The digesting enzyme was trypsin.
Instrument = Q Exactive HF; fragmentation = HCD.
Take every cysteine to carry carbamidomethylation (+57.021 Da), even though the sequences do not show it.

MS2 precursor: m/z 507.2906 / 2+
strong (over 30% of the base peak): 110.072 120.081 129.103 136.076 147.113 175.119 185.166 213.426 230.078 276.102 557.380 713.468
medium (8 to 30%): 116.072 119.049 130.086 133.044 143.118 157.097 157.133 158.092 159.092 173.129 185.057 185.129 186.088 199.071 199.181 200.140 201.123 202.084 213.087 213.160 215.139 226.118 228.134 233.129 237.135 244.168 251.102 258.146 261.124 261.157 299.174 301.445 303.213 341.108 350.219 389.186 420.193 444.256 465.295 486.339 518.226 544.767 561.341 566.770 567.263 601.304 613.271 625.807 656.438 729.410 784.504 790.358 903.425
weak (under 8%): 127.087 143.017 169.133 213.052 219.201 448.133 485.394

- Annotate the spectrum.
  175.119 y1 +R, 486.339 y4 +VLV, 557.380 y5 +A, 656.438 y6 +V, 713.468 y7 +G, 784.504 y8 +A, 230.078 b2 +DN, 158.092 y1-NH3, 213.052 b2-NH3, 341.108 b4-NH3, 202.084 a2, 228.134 AGV internal, 299.174 AGVA internal

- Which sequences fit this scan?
  1) DNAGVAVLVR, probability 99%

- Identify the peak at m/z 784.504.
  That peak, m/z 784.504, is y8: the last 8 residues (AGVAVLVR), charge 1+.

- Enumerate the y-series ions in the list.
  y1, y4, y5, y6, y7 and y8.

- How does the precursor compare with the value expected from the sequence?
  Calculated m/z 507.2905 implies an error of +0.1 ppm.

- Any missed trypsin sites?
  None present.